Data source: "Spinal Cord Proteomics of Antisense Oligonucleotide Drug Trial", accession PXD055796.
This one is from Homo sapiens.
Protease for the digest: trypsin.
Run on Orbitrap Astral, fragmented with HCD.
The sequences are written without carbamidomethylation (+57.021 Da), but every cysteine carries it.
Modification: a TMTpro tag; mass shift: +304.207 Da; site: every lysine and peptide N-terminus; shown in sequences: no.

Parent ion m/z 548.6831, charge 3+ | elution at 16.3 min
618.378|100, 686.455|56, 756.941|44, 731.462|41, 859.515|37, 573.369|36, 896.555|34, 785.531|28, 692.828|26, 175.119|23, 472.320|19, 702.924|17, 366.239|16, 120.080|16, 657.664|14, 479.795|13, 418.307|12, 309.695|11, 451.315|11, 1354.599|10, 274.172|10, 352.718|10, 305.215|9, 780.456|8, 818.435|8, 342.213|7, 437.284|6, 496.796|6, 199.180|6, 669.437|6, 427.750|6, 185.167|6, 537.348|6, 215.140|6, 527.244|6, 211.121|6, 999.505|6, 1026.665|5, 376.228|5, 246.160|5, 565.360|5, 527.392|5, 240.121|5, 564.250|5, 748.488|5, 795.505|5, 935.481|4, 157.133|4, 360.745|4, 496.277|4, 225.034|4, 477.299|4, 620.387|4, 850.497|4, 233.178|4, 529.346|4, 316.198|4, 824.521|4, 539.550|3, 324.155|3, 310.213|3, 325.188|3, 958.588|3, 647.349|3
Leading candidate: LEALQVLTLLAR
Confidence in the match: secure, 99%
PTMs: only the fixed ones; Elemental formula: C69[13C]7H135N17[15N]2O20; Monoisotopic mass: 1643.0306 Da; Explained intensity: 52%; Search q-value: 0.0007; Neutral mass: 1643.027 Da; Stretches of unproven order: L1-A3
What each peak is: 175.119 is y1, 215.140 is internal LT, 246.160 is y2, 305.215 is cleaved tag, 342.213 is y3-NH3, 472.320 is y4, 573.369 is y5, 618.378 is b3, 669.437 is y6-NH3, 686.455 is y6, 731.462 is b4, 785.531 is y7, 859.515 is b5, 896.555 is y8-NH3, 958.588 is b6, 1026.665 is y9